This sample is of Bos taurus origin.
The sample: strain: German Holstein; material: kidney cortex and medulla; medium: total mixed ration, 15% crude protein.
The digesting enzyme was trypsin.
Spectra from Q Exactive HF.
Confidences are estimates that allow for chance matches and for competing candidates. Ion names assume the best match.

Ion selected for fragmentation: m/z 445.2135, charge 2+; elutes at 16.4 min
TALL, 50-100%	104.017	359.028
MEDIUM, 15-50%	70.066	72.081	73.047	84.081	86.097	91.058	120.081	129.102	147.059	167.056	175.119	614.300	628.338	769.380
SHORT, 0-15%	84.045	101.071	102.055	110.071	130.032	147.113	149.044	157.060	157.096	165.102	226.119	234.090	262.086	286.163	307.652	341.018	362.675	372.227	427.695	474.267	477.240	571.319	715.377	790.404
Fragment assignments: y1 +R at 175.119; y4 +GLE at 474.267; y5 +P at 571.319; y5(2+) at 286.163; y6 +G at 628.338; y7 +S at 715.377; b2 +C(+71.04)S at 262.086; a1 at 147.059; a2 at 234.090; Imm-P at 70.066; Imm-E-18 at 84.045; Imm-L/I at 86.097; Imm-E at 102.055
Putative peptide: C(+71.04)SGPGLER
P(correct): 0.99
Modifications: propionamide on C1; Chemical formula: C35H60N12O13S; Mass error: +0.1 ppm; Bond coverage: 5 of 7; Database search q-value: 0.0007; Organism: Bos taurus; Observed mass: 888.412 Da; Residues the ladder does not order: G5-E7